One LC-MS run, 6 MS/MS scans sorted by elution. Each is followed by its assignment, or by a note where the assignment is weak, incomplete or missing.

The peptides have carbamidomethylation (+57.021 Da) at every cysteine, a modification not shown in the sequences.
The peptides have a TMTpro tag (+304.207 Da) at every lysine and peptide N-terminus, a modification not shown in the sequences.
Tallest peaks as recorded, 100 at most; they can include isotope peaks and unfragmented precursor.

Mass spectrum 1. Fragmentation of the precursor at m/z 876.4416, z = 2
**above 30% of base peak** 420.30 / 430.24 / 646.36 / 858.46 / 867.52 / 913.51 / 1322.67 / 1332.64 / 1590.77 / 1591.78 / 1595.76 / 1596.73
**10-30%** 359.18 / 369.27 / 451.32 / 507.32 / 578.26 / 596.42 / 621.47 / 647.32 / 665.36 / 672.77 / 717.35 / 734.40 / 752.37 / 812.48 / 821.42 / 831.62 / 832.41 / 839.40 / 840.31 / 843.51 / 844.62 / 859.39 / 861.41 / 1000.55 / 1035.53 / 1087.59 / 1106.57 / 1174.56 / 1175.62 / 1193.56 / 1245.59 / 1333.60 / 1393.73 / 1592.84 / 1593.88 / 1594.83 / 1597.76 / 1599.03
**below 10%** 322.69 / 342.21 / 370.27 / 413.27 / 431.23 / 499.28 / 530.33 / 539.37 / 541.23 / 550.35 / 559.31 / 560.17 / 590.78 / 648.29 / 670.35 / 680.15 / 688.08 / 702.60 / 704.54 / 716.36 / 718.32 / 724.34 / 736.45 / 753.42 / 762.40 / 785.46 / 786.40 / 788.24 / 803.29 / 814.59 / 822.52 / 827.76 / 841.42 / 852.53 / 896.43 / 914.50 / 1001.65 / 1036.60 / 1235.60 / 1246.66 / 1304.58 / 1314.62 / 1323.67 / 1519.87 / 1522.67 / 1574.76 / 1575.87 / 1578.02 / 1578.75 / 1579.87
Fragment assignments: y3 (359.18), y4 (430.24), y5 (559.31), y6 (646.36), y7 (717.35), y9 (913.51), y10 (1000.55), y11 (1087.59), y12 (1174.56), y13 (1245.59), y14 (1332.64), b1 (420.30), b2 (507.32), b3 (578.26), b4 (665.36), b5 (752.37), b6 (839.40), b8 (1035.53), b9 (1106.57), b10 (1193.56), b11 (1322.67), b12 (1393.73), y3-17 (342.21), y4-17 (413.27), y5-18 (541.23), y9-17 (896.43), y14-18 (1314.62), b5-18 (734.40), b6-18 (821.42), b11-18 (1304.58), a3 (550.35), a5 (724.34), precursor-18^2 (867.52), y4 isotope (431.23), y5 isotope (560.17), y7 isotope (718.32), b5 isotope (753.42), b6 isotope (840.31), y9 isotope (914.50), y10 isotope (1001.65), b8 isotope (1036.60), y13 isotope (1246.66), b11 isotope (1323.67), y14 isotope (1333.60)
Candidate: N(deam)SASSSPVASEAPSR, probability 0.99
Precursor neutral mass: 1750.869 Da

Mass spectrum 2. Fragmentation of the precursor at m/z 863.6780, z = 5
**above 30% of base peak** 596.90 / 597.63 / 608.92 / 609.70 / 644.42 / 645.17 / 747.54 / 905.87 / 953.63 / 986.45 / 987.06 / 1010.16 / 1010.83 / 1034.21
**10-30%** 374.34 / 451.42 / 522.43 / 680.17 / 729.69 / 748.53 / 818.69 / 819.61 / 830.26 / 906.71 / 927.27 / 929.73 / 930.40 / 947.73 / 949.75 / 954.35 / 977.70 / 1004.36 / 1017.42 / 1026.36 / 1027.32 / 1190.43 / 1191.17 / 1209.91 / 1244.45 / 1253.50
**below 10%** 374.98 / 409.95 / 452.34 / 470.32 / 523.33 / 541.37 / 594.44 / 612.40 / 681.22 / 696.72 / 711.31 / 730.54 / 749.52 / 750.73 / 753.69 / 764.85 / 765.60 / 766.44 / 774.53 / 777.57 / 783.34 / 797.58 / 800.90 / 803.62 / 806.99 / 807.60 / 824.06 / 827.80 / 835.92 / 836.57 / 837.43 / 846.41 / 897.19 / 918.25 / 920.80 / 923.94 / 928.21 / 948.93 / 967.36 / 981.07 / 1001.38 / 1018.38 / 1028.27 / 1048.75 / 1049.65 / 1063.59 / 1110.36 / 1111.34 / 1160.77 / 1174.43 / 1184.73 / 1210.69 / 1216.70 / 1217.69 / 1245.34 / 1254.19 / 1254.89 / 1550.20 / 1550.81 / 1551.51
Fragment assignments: none made
Candidate: none found
Precursor neutral mass: 4313.354 Da

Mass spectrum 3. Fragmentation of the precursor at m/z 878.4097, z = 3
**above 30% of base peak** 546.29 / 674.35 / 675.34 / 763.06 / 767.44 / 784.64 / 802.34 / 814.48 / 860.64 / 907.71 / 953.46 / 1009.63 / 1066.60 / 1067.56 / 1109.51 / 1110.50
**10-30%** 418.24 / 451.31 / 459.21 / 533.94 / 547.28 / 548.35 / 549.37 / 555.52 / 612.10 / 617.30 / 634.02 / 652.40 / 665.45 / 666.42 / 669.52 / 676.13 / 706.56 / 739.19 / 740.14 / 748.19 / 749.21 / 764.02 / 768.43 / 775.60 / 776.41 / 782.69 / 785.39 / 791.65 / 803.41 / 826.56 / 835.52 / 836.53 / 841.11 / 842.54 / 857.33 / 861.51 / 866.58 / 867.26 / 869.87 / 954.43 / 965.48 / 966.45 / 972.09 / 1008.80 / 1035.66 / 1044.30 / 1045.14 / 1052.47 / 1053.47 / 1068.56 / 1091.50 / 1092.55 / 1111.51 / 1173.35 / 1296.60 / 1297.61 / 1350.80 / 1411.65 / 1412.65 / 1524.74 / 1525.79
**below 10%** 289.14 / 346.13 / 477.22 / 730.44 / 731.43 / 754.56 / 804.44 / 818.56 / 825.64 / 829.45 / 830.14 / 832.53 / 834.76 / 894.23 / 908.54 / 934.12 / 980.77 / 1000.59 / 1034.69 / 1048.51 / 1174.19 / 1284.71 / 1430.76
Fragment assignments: y2 (289.14), y3 (418.24), y4 (546.29), y5 (617.30), y6 (674.35), y7 (802.34), y8 (965.48), y9 (1052.47), y10 (1109.51), y10^2 (555.52), y11^2 (612.10), y12^2 (669.52), y14^2 (784.64), y15^2 (841.11), y16^2 (934.12), b3 (652.40), b4 (767.44), b5 (953.46), b6 (1066.60), b8 (1296.60), b9 (1411.65), b10 (1524.74), b10^2 (763.06), b11^2 (791.65), b14^2 (980.77), y7-17 (785.39), b6-18 (1048.51), b13-18^2 (907.71), y4 isotope (547.28), y6 isotope (675.34), b4 isotope (768.43), y7 isotope (803.41), b5 isotope (954.43), y8 isotope (966.45), y9 isotope (1053.47), b6 isotope (1067.56), y10 isotope (1110.50), b8 isotope (1297.61), b9 isotope (1412.65)
Candidate: AFEDWLN(deam)DDLGSYQGAQENR, probability 0.95
Precursor neutral mass: 2632.207 Da

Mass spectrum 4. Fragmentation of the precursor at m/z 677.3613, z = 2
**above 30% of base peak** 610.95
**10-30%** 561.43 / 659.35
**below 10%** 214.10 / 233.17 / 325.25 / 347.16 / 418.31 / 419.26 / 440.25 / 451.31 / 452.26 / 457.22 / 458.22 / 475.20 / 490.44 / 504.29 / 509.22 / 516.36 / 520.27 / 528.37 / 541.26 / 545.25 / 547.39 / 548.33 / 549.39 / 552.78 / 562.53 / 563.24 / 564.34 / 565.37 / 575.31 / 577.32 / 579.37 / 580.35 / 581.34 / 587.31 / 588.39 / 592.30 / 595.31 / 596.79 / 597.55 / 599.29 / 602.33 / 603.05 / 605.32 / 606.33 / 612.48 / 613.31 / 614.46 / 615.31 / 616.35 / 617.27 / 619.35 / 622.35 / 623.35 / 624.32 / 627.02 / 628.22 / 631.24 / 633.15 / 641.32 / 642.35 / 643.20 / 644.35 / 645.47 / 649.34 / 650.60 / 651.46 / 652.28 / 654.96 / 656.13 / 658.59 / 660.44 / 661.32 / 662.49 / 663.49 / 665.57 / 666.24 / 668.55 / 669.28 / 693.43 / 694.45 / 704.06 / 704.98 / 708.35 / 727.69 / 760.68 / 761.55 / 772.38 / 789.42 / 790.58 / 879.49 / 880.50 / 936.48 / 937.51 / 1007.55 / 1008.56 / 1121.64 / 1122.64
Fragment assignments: y5 (661.32), y7 (936.48), b1 (418.31), b3 (693.43), b4 (879.49), b5 (1007.55), b6^2 (561.43), b2-17 (548.33), precursor-18^2 (668.55), b1 isotope (419.26), b2-17 isotope (549.39), y5 isotope (662.49), b3 isotope (694.45), b4 isotope (880.50), y7 isotope (937.51), b5 isotope (1008.56)
Candidate: IFQWQNVD, probability 0.90
Precursor neutral mass: 1352.708 Da
Termini: one end was not made by the enzyme

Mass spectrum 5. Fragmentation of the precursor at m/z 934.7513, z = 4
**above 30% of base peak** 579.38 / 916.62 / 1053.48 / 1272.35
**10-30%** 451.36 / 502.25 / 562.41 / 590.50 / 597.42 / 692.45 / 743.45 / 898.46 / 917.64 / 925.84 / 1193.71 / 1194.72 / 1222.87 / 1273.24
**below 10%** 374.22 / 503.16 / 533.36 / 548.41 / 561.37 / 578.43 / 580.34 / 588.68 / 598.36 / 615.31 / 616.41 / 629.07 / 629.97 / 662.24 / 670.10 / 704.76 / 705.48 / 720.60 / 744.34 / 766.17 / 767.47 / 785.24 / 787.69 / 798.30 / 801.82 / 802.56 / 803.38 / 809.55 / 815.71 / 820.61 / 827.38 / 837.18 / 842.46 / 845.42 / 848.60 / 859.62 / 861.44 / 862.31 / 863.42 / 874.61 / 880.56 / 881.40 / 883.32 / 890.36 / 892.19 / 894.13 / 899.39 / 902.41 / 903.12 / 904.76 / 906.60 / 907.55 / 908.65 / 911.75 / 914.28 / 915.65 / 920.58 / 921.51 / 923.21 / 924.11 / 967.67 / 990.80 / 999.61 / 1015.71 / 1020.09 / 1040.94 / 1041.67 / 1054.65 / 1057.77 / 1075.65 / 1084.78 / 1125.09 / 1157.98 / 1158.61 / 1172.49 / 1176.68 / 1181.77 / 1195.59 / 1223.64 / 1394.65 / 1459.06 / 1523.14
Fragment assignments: y1 (451.36), y2 (579.38), y3 (692.45), y4 (820.61), y7 (1193.71), y7^2 (597.42), b5^2 (590.50), b8^2 (801.82), b10^2 (924.11), b11^2 (967.67), b12^2 (1040.94), b15^2 (1222.87), b16^2 (1272.35), y2-18 (561.37), y2-17 (562.41), y7-17 (1176.68), y2 isotope (580.34), y7 isotope (1194.72)
Candidate: KNTLNPYYN(deam)ESFSFEVPFEQIQK, probability 0.80; or KNTLN(deam)PYYNESFSFEVPFEQIQK, probability 0.10
The doubt is over which residue is modified.
Precursor neutral mass: 3734.976 Da

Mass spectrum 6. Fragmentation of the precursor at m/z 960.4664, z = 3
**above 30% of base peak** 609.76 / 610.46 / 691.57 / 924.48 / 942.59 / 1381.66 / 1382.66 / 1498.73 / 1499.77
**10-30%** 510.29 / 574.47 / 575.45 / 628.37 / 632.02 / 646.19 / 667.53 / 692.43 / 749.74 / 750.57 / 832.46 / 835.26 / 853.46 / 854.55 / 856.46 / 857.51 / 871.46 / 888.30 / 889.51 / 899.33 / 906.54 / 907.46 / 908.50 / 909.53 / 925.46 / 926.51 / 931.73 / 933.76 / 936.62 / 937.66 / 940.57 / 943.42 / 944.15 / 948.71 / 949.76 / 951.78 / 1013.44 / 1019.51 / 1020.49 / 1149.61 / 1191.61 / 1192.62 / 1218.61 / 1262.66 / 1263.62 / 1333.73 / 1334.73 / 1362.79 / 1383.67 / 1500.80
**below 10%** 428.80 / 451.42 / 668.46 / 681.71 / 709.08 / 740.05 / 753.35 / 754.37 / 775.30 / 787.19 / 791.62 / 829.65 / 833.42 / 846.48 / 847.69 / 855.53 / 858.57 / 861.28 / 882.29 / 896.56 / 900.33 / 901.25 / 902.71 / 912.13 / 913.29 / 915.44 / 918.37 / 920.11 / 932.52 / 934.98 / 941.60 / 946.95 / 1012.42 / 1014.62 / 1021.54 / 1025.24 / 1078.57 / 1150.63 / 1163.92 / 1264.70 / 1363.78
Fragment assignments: y6 (646.19), y7 (775.30), y8 (832.46), y11 (1191.61), y14 (1498.73), b2 (628.37), b4 (856.46), b5 (1019.51), b7 (1218.61), b7^2 (609.76), b8 (1381.66), b8^2 (691.57), y8 isotope (833.42), b5 isotope (1020.49), y11 isotope (1192.62), b8 isotope (1382.66), y14 isotope (1499.77)
Candidate: YCPMYQAYPPLPYVGEP(ox)QALAM, probability 0.55; or YCPMYQAYPPLPYVGEPQALAM(ox), probability 0.30; or anything else, probability 0.15
The doubt is over which residue is modified.
Precursor neutral mass: 2878.377 Da

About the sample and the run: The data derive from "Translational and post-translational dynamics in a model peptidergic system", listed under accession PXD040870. Organism: Rattus norvegicus. Proteome and phosphoproteome of rat supraoptic nucleus (neuronal cell bodies) and neurointermediate lobe (axonal terminals) were compared between control rats and rats water-deprived for 48 hours. Samples were TMTpro 16-plex labelled, pooled and fractionated by high pH reversed-phase chromatography before LC-MS/MS. Recorded for this sample: strain: Sprague Dawley; material: supraoptic nucleus (neuronal cell bodies); group: treatments mixed within TMT plex: control and 48 h water deprivation; fraction: 12. Cleavage enzyme: trypsin. Spectra from Orbitrap Fusion Lumos, fragmentation method CID. Fragment masses are of low resolution, good to about 0.5 m/z.